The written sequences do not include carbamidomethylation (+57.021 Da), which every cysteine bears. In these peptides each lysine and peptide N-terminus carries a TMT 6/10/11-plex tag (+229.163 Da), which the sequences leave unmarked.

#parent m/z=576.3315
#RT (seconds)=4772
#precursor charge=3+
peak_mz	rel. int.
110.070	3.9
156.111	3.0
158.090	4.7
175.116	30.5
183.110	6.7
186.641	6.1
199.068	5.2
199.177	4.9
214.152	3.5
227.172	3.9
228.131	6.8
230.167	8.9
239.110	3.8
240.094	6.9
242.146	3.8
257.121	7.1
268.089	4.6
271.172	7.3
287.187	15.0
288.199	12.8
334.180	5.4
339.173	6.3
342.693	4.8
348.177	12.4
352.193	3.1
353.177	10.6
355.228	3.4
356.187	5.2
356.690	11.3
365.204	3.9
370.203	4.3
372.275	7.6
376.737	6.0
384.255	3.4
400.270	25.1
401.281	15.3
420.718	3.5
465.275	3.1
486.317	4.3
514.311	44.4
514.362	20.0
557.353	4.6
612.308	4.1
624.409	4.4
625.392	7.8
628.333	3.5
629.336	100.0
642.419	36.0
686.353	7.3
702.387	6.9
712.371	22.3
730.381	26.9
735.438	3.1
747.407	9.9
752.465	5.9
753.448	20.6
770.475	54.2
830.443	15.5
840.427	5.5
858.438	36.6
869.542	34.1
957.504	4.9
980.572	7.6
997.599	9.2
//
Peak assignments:
* 175.116 = y1
* 288.199 = y2
* 401.281 = y3
* 514.362 = y4
* 642.419 = y5
* 770.475 = y6
* 869.542 = y7
* 997.599 = y8
* 287.187 = b1
* 400.270 = b2
* 514.311 = b3
* 629.336 = b4
* 730.381 = b5
* 858.438 = b6
* 957.504 = b7
* 158.090 = y1-NH3
* 271.172 = y2-NH3
* 384.255 = y3-NH3
* 625.392 = y5-NH3
* 753.448 = y6-NH3
* 980.572 = y8-NH3
* 612.308 = b4-NH3
* 712.371 = b5-H2O
* 840.427 = b6-H2O
* 372.275 = a2
* 486.317 = a3
* 702.387 = a5
* 830.443 = a6
* 199.177 = LL-CO internal
* 214.152 = QL-CO internal
* 227.172 = LL internal
* 228.131 = LN internal
* 242.146 = QL internal
* 257.121 = QQ internal
* 355.228 = QLL internal
* 356.187 = QVQ internal
* 370.203 = QQL internal
* 230.167 = cleaved tag
Rank 1: GLNDTQVQQLLLR (prob. 99%)
Mods: only the fixed ones; Calculated monoisotopic mass: 1725.9940 Da; Intensity explained: 81%; Backbone bonds with an ion: 12 of 12; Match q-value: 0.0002; Protein: Brefeldin A-inhibited guanine nucleotide-exchange protein 3 (Arfgef3, Q3UGY8); Position in protein: 445-457; Observed mass: 1725.973 Da; Order not fixed by the main ion series: none

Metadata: The analysed material came from Mus musculus. Sample details: run type: fraction series; material: striatum; mixed conditions: vehicle + L-dopa and sitagliptin + L-dopa; fraction: fraction 07. Digestion was done with trypsin. Fragmentation was carried out by HCD, with Orbitrap Exploris 240 as the instrument.